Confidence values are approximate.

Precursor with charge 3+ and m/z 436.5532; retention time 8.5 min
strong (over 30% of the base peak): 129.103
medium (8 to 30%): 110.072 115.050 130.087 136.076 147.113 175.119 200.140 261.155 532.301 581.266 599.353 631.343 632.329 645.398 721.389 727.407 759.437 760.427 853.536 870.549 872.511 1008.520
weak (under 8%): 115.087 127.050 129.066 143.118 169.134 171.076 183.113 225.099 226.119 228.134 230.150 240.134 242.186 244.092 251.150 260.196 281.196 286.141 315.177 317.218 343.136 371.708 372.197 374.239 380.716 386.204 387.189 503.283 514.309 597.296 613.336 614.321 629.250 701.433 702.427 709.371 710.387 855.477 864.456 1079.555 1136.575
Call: GGGGAGSHQGGPAGLK
Certainty: very strong
PTMs: none; Formula: C53H86N20O19; Theoretical neutral mass: 1306.6378 Da; Mass error: -0.0 ppm; Explained intensity: 43%; Source protein: Cullin-1 (410565, A0A7M7GTJ0); Protein positions: 6-21; Stretches of unproven order: G6-S7, G10-A13
Identified fragments: y1 at 147.113, y2 at 260.196, y3 at 317.218, y7 at 599.353, y8 at 727.407, y9 at 864.456, y11 at 1008.520, y12 at 1079.555, y13 at 1136.575, y14^2+ at 597.296, b2 at 115.050, b15^2+ at 581.266, y1-H2O at 129.103, y1-NH3 at 130.087, y2-H2O at 242.186, y8-NH3 at 710.387, int GPA at 226.119, imm H at 110.072

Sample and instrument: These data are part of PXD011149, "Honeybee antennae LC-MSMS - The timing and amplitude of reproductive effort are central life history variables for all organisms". The sample under study is from Apis mellifera. Cleaved with trypsin. Instrument used: Q Exactive.